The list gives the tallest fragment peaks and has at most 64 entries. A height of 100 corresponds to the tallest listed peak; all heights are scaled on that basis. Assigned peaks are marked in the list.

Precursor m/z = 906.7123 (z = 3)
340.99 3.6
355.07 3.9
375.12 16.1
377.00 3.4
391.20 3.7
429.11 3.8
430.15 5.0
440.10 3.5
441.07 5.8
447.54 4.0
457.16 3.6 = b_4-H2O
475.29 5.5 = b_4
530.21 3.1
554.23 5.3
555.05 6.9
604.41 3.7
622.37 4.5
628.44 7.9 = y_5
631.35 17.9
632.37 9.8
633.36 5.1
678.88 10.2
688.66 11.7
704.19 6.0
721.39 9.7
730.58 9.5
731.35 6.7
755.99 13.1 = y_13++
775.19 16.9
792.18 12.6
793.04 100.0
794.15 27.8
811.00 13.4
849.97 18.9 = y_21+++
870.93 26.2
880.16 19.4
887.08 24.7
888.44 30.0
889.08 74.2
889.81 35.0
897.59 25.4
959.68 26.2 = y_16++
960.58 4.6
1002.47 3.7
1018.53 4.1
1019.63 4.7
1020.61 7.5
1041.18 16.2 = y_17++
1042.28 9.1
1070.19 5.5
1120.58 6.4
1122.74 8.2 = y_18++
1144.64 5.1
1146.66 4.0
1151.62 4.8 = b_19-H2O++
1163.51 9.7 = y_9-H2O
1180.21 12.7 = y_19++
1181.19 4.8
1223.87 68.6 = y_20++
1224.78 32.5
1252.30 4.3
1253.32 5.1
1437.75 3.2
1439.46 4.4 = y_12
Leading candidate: [Carbamidomethyl]-NTSDYYYEDAGSNQYYVTQHDK
Reliability: very weak
Other candidates: NTSD[Carbamidomethyl]YYYEDAGSNQYYVTQHDK, very weak
The site of the modification is ambiguous.

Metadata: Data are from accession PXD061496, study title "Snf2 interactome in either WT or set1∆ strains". Sample from Saccharomyces cerevisiae. Conditions of this sample: material: Snf2-GFP affinity purification; extract: GFP nanobody pull-down, in-gel trypsin digest. Digested with trypsin. Acquisition instrument: Orbitrap Fusion. Fragment m/z values are accurate only to about 0.5.